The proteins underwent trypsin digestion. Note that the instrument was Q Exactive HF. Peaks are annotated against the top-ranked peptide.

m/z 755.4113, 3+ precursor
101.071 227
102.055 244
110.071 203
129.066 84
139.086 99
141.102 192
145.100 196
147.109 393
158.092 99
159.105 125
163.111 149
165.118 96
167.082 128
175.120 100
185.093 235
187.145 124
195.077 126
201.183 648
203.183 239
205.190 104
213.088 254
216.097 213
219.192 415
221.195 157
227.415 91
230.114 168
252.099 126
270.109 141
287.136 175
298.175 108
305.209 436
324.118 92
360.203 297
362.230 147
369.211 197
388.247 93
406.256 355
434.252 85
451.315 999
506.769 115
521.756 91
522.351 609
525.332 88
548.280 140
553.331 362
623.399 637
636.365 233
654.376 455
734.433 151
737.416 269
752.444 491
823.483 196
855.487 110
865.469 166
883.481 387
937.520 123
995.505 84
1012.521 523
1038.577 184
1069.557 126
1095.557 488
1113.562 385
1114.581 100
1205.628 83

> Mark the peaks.
- 101.071: imm. Q
- 102.055: imm. E
- 216.097: int TN
- 230.114: int TQ
- 287.136: int TNA
- 305.209: cleaved tag
- 406.256: b(1)
- 451.315: y(1)
- 522.351: y(2)
- 525.332: a(2)
- 553.331: b(2)
- 623.399: y(3)
- 636.365: b(3)-H2O
- 654.376: b(3)
- 734.433: y(4)-H2O
- 737.416: b(4)-H2O
- 752.444: y(4)
- 823.483: y(5)
- 855.487: a(5)
- 865.469: b(5)-H2O
- 883.481: b(5)
- 937.520: y(6)
- 995.505: b(6)-NH3
- 1012.521: b(6)
- 1038.577: y(7)
- 1095.557: b(7)-H2O
- 1113.562: b(7)

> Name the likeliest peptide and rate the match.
{"[iTRAQ8plex]-TFTTQETITNAETAK[iTRAQ8plex]": "secure, 99%"}

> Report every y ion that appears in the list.
y1, y2, y3, y4, y5, y6 and y7.